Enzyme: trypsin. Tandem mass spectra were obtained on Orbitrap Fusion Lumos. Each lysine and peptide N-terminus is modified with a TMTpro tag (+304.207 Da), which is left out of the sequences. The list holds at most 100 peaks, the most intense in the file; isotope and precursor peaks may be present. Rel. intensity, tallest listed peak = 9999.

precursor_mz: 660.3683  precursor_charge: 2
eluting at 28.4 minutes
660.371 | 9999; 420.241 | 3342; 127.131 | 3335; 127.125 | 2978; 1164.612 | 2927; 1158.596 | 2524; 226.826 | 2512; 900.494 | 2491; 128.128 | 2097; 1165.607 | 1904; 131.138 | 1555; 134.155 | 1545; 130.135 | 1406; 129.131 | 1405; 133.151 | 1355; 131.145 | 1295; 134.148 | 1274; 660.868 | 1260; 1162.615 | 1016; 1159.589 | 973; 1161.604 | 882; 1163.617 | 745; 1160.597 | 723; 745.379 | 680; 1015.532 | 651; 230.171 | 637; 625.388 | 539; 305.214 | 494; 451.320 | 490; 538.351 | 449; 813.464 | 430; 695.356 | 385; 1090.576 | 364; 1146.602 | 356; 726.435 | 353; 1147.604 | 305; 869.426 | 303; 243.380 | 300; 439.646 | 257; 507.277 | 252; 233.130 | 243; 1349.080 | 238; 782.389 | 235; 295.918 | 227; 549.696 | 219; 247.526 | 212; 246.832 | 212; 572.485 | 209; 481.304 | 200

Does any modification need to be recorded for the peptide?
Yes. To be listed: deamidation on N1.

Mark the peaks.
451.320  y1 +K
538.351  y2 +S
625.388  y3 +S
726.435  y4 +T
813.464  y5 +S
900.494  y6 +S
420.241  b1 +N(+0.98)
507.277  b2 +S
695.356  b4 +ST
782.389  b5 +S
869.426  b6 +S
660.371  prec^2+
305.214  intact tag
127.125  reporter
127.131  reporter
128.128  reporter
129.131  reporter
130.135  reporter
131.138  reporter
131.145  reporter
133.151  reporter
134.148  reporter
134.155  reporter
660.868  prec^2+ isotope

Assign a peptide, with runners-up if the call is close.
1. N(+0.98)SSTSSK (99%)

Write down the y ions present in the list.
y1, y2, y3, y4, y5 and y6.

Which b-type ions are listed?
b1, b2, b4, b5 and b6.

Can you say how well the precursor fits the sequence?
Calculated m/z 660.3686 implies an error of -0.4 ppm.